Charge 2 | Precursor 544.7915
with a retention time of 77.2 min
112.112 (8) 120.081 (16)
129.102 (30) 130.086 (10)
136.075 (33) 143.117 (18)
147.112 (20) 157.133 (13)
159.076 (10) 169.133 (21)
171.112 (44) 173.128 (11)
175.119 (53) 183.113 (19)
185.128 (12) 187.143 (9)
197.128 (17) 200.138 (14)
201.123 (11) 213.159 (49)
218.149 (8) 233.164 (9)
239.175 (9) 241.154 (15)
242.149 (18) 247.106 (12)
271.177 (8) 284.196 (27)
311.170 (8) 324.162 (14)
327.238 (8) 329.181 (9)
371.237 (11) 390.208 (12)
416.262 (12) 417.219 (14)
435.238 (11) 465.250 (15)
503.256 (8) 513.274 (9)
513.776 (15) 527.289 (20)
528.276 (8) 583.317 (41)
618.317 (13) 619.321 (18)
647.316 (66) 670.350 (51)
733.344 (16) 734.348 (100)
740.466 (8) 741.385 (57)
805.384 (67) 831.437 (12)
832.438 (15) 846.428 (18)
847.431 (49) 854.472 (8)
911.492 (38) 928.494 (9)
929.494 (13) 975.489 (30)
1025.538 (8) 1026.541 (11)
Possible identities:
1. IGLASPDM[Oxidation]IR | 99%
Calculated monoisotopic mass: 1087.5696 Da
Precursor mass error: -1.0 ppm
Identified fragments: a2 (143.117); b2 (171.112); y1 (175.119); GLA internal (242.149); y2-NH3 (271.177); b3 (284.196); y5(2+) (324.162); GLAS internal (329.181); y3-CH4SO (371.237); y3 (435.238); y5-CH4SO (583.317); y5 (647.316); y6-CH4SO (670.350); y6 (734.348); y7-CH4SO (741.385); y7 (805.384); y8-CH4SO (854.472); y9-CH4SO (911.492); y9 (975.489)

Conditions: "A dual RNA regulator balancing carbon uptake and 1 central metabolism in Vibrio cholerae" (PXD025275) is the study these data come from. The biological material was derived from Vibrio cholerae O1 biovar El Tor str. N16961. Recorded for this sample: material: cell lysate immunoprecipitate; genotype: wild type with SPA-tagged vcdP over-expression plasmid; treatment: anti-FLAG pull-down; medium: LB; time: mid-log phase. Protein cleavage by trypsin. The peptide ions were fragmented by HCD; the mass spectrometer was Q Exactive Plus.